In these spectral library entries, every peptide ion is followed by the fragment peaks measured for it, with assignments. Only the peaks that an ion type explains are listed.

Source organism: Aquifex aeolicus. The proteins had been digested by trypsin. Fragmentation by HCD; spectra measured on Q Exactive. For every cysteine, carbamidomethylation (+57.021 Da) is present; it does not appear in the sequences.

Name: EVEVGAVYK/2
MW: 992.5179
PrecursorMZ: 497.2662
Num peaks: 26
201.123 93 a2
211.108 42 b2-H2O
228.134 24 VGA internal
229.118 20 b2
235.144 4 VY-CO internal
263.140 2 VY internal
268.129 3 EVG-H2O internal
286.139 3 EVG internal
292.165 8 y2-H2O
310.176 60 y2
318.689 2 y6^2+
327.201 6 VGAV internal
340.149 24 b3-H2O
357.176 11 EVGA internal
358.159 4 b3
391.198 6 GAVY internal
409.244 22 y3
439.218 4 b4-H2O
462.268 1 y4-H2O
480.281 9 y4
537.303 100 y5
567.278 3 b6-H2O
636.371 48 y6
747.403 25 y7-H2O
765.414 55 y7
864.477 3 y8
Conf.: 99%